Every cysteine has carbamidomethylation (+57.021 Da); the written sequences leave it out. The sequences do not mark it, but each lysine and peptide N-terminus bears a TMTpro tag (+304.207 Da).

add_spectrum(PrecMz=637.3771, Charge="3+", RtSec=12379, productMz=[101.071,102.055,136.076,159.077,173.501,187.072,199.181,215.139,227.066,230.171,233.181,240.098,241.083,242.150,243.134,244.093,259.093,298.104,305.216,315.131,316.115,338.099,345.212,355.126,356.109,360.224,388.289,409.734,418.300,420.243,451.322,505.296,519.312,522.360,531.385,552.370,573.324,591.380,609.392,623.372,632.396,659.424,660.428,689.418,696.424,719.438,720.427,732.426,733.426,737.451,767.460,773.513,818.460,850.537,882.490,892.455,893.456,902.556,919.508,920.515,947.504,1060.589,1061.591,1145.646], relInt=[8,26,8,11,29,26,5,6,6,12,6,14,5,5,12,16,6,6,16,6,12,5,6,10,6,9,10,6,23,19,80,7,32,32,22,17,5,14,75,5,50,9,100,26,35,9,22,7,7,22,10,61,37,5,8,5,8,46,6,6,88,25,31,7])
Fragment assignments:
  451.322 y1+
  552.370 y2+
  609.392 y3+
  737.451 y4+
  850.537 y5+
  420.243 b1+
  519.312 b2+
  632.396 b3+
  689.418 b4+
  818.460 b5+
  947.504 b6+
  1060.589 b7+
  591.380 y3-H2O+
  719.438 y4-H2O+
  720.427 y4-NH3+
  360.224 y4-H2O++
  919.508 a6+
  159.077 GT internal
  187.072 GE internal
  215.139 EL-CO internal
  241.083 EE-H2O internal
  242.150 IQ internal
  243.134 EL internal
  259.093 EE internal
  298.104 GEE-H2O internal
  316.115 GEE internal
  101.071 Q immonium
  102.055 E immonium
  305.216 whole tag
  920.515 a6+ isotope
  1061.591 b7+ isotope
ID: DVIGEELIQGTK
Estimated confidence: secure
Alternatives: none
Chemical formula: C72[13C]14H146N16[15N]4O27 | Mass error: +4.0 ppm | Backbone bonds with an ion: 11 of 11 | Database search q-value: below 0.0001 | Organism: Mus musculus | Measured neutral mass: 1909.109 Da | Stretches of unproven order: none

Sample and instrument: In terms of species, the sample is from Mus musculus. Proteins were cut into peptides with trypsin. Fragment spectra were generated by HCD and measured on Orbitrap Fusion.